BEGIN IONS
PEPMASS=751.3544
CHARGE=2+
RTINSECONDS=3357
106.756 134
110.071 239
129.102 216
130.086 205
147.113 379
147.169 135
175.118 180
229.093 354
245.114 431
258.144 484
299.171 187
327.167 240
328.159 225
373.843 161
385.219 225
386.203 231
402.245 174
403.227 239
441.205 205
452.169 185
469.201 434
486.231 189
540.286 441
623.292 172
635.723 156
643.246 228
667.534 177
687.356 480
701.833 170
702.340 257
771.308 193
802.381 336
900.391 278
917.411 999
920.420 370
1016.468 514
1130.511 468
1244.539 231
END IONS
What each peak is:
147.113 y1
403.227 y3
540.286 y4
687.356 y5
802.381 y6
917.411 y7
1016.468 y8
1130.511 y9
258.144 b3
486.231 b5
129.102 y1-H2O
130.086 y1-NH3
385.219 y3-H2O
386.203 y3-NH3
900.391 y7-NH3
469.201 b5-NH3
229.093 internal NN
328.159 internal NNV
110.071 H immonium
Call: SGLNNVDDFHQQK
P(correct): 0.99
Molecular formula: C63H96N20O23; Error: -1.0 ppm; Backbone bonds with an ion: 9 of 12; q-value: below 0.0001; Precursor neutral mass: 1500.694 Da; Order not shown by the fragments: S1-L3

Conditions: The material is from Arabidopsis thaliana. Sample details: material: seedlings; time: 8 days growth, 6 h biotin labelling; medium: liquid medium; extract: streptavidin-purified biotinylated proteins, on-bead trypsin digest. The protein sample was treated with trypsin for digestion. The instrument was Q Exactive Plus.